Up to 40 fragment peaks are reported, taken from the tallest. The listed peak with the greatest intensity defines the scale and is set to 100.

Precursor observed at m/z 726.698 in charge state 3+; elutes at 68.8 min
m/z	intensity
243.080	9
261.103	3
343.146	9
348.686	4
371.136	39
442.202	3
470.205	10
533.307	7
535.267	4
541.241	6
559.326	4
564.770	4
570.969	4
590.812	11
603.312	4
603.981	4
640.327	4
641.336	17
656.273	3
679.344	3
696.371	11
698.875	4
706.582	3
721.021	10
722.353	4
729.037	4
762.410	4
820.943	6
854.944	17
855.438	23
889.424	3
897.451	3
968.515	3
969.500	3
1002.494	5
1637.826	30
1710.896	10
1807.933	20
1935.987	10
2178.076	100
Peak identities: 2178.076 precursor, 371.136 b3, 1637.826 y14, 855.438 y15(2+) 13C, 1807.933 y16, 854.944 y15(2+), 641.336 y11(2+), 696.371 y6, 590.812 y10(2+), 721.021 precursor-NH3(3+), 470.205 b4, 1935.987 y17, 243.080 b2, 343.146 a3, 533.307 y9(2+), 541.241 b5, 1002.494 b18(2+), 559.326 y5, 968.515 y17(2+), 679.344 y6-NH3, 656.273 b6
Sequence: C[+39.9949]VQVADQLTDNRVHGVLDR (prob. 75%)

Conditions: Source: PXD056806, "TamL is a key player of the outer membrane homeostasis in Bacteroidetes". The sample comes from Flavobacterium johnsoniae. Peptides were generated by digestion with trypsin. Mass spectrometer: timsTOF Pro.